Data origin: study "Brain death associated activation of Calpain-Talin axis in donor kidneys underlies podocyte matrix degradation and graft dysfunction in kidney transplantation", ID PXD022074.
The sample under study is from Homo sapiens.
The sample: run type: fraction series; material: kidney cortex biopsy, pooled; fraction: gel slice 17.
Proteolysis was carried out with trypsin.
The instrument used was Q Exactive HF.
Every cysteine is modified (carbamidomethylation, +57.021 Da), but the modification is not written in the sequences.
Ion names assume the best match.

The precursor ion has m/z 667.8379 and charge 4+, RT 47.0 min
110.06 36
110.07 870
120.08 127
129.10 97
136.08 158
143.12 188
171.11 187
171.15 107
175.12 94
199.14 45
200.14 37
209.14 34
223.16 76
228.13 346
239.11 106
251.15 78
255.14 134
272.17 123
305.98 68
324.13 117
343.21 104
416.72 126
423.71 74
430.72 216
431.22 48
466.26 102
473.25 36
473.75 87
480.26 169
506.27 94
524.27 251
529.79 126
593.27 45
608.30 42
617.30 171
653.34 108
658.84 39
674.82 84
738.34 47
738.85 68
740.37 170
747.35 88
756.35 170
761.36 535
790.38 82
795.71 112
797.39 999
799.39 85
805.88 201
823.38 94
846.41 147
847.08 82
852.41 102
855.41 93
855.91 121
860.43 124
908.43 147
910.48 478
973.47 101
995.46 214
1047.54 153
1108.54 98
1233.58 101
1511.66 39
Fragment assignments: y1 = 175.12 | y2 = 272.17 | y3 = 343.21 | y4 = 506.27 | y5 = 653.34 | y6 = 740.37 | y7 = 797.39 | y8 = 910.48 | y9 = 1047.54 | y9^2 = 524.27 | y11 = 1233.58 | y11^2 = 617.30 | y12^2 = 674.82 | y13^2 = 756.35 | y14^2 = 805.88 | y15^2 = 855.41 | y17^2 = 973.47 | y21^3 = 795.71 | y23^3 = 852.41 | b2 = 171.11 | b8 = 860.43 | b8^2 = 430.72 | b9^2 = 480.26 | b10^2 = 529.79 | y2-NH3 = 255.14 | y11-H2O^2 = 608.30 | y13-H2O^2 = 747.35 | y15-H2O^2 = 846.41 | a2 = 143.12 | internal VV-CO = 171.15 | internal VV = 199.14 | internal HL-CO = 223.16 | internal HT = 239.11 | internal HL = 251.15 | internal GEH = 324.13 | immonium H = 110.07 | immonium F = 120.08 | immonium Y = 136.08 | y15^2 iso1 = 855.91
Leading candidate: LGISNHTHVVVYDGEHLGSFYAPR, probability 99%
Modifications: none
Elemental formula: C121H178N34O35
Calculated mass: 2667.3194 Da
Error: +1.2 ppm
Explained intensity: 72%
Species: Homo sapiens
Stretches of unproven order: S4-T7, G14-E15